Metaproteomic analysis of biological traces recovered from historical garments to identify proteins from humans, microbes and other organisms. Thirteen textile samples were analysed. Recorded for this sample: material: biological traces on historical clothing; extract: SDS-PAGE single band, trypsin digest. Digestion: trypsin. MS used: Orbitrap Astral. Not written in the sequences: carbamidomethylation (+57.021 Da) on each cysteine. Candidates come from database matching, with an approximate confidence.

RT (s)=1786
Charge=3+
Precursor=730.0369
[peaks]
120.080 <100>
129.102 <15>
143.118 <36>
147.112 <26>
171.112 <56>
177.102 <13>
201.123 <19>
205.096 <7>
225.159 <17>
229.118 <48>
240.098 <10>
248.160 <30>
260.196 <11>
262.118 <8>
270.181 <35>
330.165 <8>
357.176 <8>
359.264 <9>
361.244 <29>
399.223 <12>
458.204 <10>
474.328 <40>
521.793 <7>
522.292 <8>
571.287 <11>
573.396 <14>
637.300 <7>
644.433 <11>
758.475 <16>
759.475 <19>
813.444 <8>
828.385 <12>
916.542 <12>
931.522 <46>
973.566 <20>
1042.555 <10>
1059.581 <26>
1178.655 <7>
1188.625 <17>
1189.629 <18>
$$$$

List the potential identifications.
IDTVM(+15.99)SNSFGFGGTNATLVLK
ID confidence: 85%
Next best: LDTVM(+15.99)SNSFGFGGTNATLVLK 15%
These differ only by I and L, which have the same mass.

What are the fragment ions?
120.080 immonium F
129.102 y1-H2O
147.112 y1
201.123 a2
229.118 b2
260.196 y2
262.118 internal-GFG
330.165 b3
359.264 y3
573.396 y5
644.433 y6
758.475 y7
916.542 y9
973.566 y10
Likely interfering peptide: GLVEQGDWVILTK (2+, m/z 729.40): b2 171.112, y2 248.160, b3 270.181, y3 361.244, b4 399.223, y4 474.328, y6 759.475, y8 931.522, y9 1059.581, y10 1188.625